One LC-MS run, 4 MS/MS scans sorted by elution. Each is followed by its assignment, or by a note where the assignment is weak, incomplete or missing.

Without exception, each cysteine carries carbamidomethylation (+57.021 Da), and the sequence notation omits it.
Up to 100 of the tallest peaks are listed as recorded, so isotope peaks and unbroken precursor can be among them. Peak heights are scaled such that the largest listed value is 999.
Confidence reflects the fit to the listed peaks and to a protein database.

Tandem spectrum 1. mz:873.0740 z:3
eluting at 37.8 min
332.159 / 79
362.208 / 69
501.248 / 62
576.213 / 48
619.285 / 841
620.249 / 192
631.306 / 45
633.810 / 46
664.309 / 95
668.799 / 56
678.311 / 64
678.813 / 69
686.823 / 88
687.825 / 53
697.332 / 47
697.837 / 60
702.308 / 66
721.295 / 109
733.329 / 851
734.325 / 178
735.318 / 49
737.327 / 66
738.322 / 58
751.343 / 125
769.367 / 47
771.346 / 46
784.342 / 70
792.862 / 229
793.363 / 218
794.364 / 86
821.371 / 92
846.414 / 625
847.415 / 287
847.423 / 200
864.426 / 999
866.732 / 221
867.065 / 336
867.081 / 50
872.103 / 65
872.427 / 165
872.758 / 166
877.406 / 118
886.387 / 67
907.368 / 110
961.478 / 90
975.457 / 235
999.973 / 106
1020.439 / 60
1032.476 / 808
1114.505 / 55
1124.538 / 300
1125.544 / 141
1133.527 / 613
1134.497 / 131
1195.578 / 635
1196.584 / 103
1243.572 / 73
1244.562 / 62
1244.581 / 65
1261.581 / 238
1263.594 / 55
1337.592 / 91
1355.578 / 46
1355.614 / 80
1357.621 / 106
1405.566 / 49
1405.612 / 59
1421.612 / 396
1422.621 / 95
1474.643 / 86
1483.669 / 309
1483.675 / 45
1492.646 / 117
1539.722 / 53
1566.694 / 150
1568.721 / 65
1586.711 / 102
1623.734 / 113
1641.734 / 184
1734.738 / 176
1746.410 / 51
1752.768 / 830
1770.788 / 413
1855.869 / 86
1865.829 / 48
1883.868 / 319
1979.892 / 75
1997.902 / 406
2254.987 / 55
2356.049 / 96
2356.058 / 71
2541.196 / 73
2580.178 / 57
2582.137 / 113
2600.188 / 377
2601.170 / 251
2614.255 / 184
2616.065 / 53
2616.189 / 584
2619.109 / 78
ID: SLYHYSIPYACQTGQ[Deamidated]INPCTNK isolated at M+1, 90%
From protein: Uncharacterized protein (D1632_17050, A0A3M7L5L1)
Residues: 275-296
Taxon: Chryseobacterium nematophagum
Measured neutral mass: 2616.200 Da (M+1 peak)
Residues the ladder does not order: S1-H4, P18-C19, N21-K22
Peak identities: y3 +TNK = 362.21 | y5 +PC = 619.29 | y6 +N = 733.33 | y7 +I = 846.41 | y8 +Q[Deamidated] = 975.46 | y9 +G = 1032.48 | y10 +T = 1133.53 | y11 +Q = 1261.58 | y12 +C = 1421.61 | y13 +A = 1492.65 | y15 +PY = 1752.77 | y16 +I = 1865.83 | b4 = 501.25 | b5 +Y = 664.31 | b6 +S = 751.34 | b7 +I = 864.43 | b8 +P = 961.48 | b9 +Y = 1124.54 | b10 +A = 1195.58 | b11 +C = 1355.61 | b11^2 = 678.31 | b12 +Q = 1483.67 | b13^2 +T = 792.86 | b14 +G = 1641.73 | b14^2 = 821.37 | b15 +Q[Deamidated] = 1770.79 | b16 +I = 1883.87 | b17 +N = 1997.90 | b19 +PC = 2254.99 | b20 +T = 2356.05 | y11-H2O = 1243.57 | y12-H2O^2 = 702.31 | y13-H2O = 1474.64 | y15-H2O = 1734.74 | b11-H2O = 1337.59 | b13-H2O = 1566.69 | b13-NH3^2 = 784.34 | b14-H2O = 1623.73 | b17-H2O = 1979.89 | a16 = 1855.87 | p-H2O^3 = 866.73 | p = 2616.19 | internal PYA = 332.16 | internal PYACQ = 620.25 | internal PYACQT = 721.30 | b11^2 isotope = 678.81 | b13^2 isotope = 793.36 | y7 isotope = 847.42 | y7 isotope = 847.42 | p-H2O^3 isotope = 867.07 | b9 isotope = 1125.54 | b10 isotope = 1196.58 | y11-H2O isotope = 1244.58 | y12 isotope = 1422.62

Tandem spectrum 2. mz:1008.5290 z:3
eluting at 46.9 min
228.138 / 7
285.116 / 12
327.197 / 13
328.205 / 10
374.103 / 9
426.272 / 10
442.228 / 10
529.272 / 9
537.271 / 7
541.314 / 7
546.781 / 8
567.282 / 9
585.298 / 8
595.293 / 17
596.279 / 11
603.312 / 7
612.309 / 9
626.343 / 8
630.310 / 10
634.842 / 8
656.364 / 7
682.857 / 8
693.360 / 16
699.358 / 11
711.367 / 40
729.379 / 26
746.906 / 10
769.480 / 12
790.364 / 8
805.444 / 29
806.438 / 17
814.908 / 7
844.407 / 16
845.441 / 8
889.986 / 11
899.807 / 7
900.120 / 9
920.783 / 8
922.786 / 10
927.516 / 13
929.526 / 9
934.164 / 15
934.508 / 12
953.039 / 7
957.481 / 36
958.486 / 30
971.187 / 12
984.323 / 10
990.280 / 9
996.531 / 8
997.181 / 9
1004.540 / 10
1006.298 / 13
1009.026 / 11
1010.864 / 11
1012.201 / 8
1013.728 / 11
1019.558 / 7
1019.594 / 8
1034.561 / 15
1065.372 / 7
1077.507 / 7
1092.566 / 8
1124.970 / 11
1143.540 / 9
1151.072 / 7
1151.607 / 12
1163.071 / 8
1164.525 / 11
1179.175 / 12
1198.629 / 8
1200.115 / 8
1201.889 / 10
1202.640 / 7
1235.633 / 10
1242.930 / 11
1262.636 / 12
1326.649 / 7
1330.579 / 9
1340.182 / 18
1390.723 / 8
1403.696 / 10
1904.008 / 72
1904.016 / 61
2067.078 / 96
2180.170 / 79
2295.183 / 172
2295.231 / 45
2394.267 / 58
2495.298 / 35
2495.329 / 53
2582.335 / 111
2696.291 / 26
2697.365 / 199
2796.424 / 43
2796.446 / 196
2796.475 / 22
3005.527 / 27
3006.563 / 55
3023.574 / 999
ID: NIVN[Deamidated]STVDIYPSQVKDVMTISSKENLK, 85%
Error: +3.9 ppm
From protein: T9SS C-terminal target domain-containing protein (D1632_17680, A0A3M7L6A9)
Residues: 202-228
Taxon: Chryseobacterium nematophagum
Measured neutral mass: 3022.565 Da
Residues the ladder does not order: N1-I2, P11-V14, D16-M18, T19-I20, S21-K27
Peak identities: y7 = 805.44 | y9 +TI = 1019.56 | y12^2 +DVM = 682.86 | y13^2 +K = 746.91 | y17 = 1904.02 | y18 +Y = 2067.08 | y19 +I = 2180.17 | y20 +D = 2295.18 | y21 +V = 2394.27 | y22 +T = 2495.30 | y23 +S = 2582.34 | y24 +N[Deamidated] = 2697.37 | y25 +V = 2796.42 | b2 +NI = 228.14 | b3 +V = 327.20 | b4 +N[Deamidated] = 442.23 | b6 +ST = 630.31 | b7 +V = 729.38 | b8 +D = 844.41 | b9 +I = 957.48 | y24-H2O^2 = 1340.18 | b6-H2O = 612.31 | b7-H2O = 711.37 | p = 3023.57 | b9 isotope = 958.49

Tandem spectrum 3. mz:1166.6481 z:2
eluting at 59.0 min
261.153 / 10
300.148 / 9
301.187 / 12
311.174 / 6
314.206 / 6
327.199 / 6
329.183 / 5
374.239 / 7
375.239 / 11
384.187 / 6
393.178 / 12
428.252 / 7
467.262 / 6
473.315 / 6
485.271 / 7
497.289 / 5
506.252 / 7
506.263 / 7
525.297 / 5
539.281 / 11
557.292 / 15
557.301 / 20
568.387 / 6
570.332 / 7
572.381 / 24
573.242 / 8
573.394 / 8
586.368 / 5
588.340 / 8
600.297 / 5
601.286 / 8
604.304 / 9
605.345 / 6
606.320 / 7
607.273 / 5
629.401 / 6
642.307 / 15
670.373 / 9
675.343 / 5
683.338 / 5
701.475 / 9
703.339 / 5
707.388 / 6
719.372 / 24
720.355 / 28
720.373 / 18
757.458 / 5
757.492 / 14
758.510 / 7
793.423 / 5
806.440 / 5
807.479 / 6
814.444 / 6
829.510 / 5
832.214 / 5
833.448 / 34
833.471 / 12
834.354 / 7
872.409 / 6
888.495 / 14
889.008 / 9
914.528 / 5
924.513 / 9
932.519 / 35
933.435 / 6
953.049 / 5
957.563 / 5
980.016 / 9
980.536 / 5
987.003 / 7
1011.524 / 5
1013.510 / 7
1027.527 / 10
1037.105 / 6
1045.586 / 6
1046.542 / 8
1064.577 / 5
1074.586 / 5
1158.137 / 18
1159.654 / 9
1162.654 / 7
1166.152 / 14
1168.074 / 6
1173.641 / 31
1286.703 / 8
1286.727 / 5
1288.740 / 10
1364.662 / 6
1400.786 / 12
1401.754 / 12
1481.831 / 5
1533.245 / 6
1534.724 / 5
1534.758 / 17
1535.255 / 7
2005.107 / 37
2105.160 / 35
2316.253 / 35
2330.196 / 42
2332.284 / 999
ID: N[Deamidated]LVTGAYLVNITDEAGKVVLNK, 80%
Measured neutral mass: 2331.282 Da
Peak identities: y2 +NK = 261.15 | y3 +L = 374.24 | y4 +V = 473.32 | y5 +V = 572.38 | y7 +GK = 757.49 | y9 +EA = 957.56 | y11 +TD = 1173.64 | y12 +I = 1286.73 | y13 +N = 1400.79 | y16^2 +YLV = 888.50 | y19 +TGA = 2005.11 | b6 = 557.29 | b7 +Y = 720.36 | b8 +L = 833.45 | b9 +V = 932.52 | b10 +N = 1046.54 | b11 +I = 1159.65 | b19^2 = 980.02 | y14-H2O = 1481.83 | b6-H2O = 539.28 | b7-NH3 = 703.34 | p-NH3^2 = 1158.14 | p = 2332.28

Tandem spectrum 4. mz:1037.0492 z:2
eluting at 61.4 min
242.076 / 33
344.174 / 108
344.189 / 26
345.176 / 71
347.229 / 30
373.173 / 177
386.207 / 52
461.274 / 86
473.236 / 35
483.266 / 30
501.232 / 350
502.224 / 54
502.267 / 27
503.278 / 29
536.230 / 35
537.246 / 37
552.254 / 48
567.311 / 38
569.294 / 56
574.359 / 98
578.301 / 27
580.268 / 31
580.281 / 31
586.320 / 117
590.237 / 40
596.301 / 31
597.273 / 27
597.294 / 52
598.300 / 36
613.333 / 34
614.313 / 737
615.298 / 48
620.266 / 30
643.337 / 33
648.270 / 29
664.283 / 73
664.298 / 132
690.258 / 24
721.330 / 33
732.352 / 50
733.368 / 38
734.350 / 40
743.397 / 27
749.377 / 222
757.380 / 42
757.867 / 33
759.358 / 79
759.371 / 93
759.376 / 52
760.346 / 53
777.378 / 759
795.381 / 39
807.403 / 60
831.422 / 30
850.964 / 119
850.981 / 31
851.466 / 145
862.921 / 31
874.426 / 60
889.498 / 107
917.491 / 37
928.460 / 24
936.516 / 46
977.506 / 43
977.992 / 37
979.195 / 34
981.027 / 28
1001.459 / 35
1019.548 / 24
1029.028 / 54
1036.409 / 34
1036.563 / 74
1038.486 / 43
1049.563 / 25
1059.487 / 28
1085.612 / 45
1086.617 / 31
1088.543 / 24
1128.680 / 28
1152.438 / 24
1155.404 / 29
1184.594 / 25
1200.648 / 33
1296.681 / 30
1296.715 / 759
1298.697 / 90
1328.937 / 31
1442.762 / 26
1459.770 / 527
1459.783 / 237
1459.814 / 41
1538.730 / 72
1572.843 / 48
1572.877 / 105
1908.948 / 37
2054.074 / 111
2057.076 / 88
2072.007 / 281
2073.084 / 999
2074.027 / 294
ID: N[Deamidated]SGIQIYPNPVSDILNVTK, 95%
Error: +2.3 ppm
Measured neutral mass: 2072.084 Da
Residues the ladder does not order: N1-I4, P10-V11, S12-I14, V17-K19
Peak identities: y3 +VTK = 347.23 | y4 +N = 461.27 | y5 +L = 574.36 | y8 +SDI = 889.50 | y10 +PV = 1085.61 | y12 +PN = 1296.72 | y13 +Y = 1459.78 | y14 +I = 1572.88 | y15^2 +Q = 850.96 | b4 = 373.17 | b5 +Q = 501.23 | b6 +I = 614.31 | b7 +Y = 777.38 | b8 +P = 874.43 | b11 +NPV = 1184.59 | y13-NH3 = 1442.76 | b3-H2O = 242.08 | b6-H2O = 596.30 | b6-NH3 = 597.29 | b7-H2O = 759.37 | b7-NH3 = 760.35 | b18-H2O = 1908.95 | a4 = 345.18 | a5 = 473.24 | a6 = 586.32 | p = 2073.08 | internal QIYP = 502.27 | b6-NH3 isotope = 598.30 | y15^2 isotope = 851.47 | y10 isotope = 1086.62

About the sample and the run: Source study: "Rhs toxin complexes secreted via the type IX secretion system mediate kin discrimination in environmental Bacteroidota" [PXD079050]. Species: Chryseobacterium nematophagum. Sample details: material: culture supernatant (secreted proteins); genotype: wild type; time: overnight culture; extract: TCA precipitation. Digested with trypsin. Instrument for these spectra: timsTOF HT.